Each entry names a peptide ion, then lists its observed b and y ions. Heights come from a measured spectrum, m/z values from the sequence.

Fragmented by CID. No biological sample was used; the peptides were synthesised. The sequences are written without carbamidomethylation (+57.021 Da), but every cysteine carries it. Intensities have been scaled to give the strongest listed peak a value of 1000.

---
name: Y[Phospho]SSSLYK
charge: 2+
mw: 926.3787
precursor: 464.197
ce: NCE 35
peaks:
  147.113: 110  # y1
  310.176: 450  # y2
  331.069: 460  # b2
  418.101: 90  # b3
  423.260: 110  # y3
  505.133: 30  # b4
  510.292: 180  # y4
  597.324: 1000  # y5
  618.217: 210  # b5
  684.356: 110  # y6
  781.280: 380  # b6

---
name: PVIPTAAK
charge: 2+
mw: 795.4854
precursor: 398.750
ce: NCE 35
peaks:
  147.113: 20  # y1
  197.128: 570  # b2
  300.689: 10  # y6++
  310.213: 270  # b3
  390.235: 90  # y4
  407.265: 10  # b4
  487.287: 760  # y5
  579.350: 10  # b6
  600.372: 1000  # y6
  650.387: 40  # b7
  699.440: 130  # y7

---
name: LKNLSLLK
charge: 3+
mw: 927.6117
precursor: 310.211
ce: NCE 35
peaks:
  147.113: 100  # y1
  187.144: 100  # y3++
  230.660: 110  # y4++
  235.160: 60  # b4++
  242.186: 170  # b2
  260.197: 330  # y2
  278.676: 430  # b5++
  287.202: 60  # y5++
  335.218: 70  # b6++
  344.224: 20  # y6++
  356.229: 40  # b3
  373.281: 1000  # y3
  391.760: 20  # b7++
  408.271: 750  # y7++
  460.313: 220  # y4
  469.313: 50  # b4
  556.345: 60  # b5

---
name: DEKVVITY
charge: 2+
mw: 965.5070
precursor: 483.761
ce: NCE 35
peaks:
  182.081: 500  # y1
  245.077: 80  # b2
  283.129: 830  # y2
  373.172: 40  # b3
  393.224: 130  # b7++
  396.213: 400  # y3
  472.240: 90  # b4
  495.281: 70  # y4
  571.309: 590  # b5
  594.350: 70  # y5
  684.393: 990  # b6
  722.445: 170  # y6
  785.440: 1000  # b7

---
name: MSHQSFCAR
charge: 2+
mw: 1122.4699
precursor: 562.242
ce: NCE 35
peaks:
  246.156: 10  # y2
  356.139: 70  # b3
  406.187: 40  # y3
  453.206: 1000  # y7++
  484.197: 100  # b4
  496.722: 150  # y8++
  553.255: 320  # y4
  571.229: 20  # b5
  640.287: 280  # y5
  718.298: 20  # b6
  768.346: 280  # y6
  905.405: 30  # y7
  949.365: 20  # b8
  992.437: 20  # y8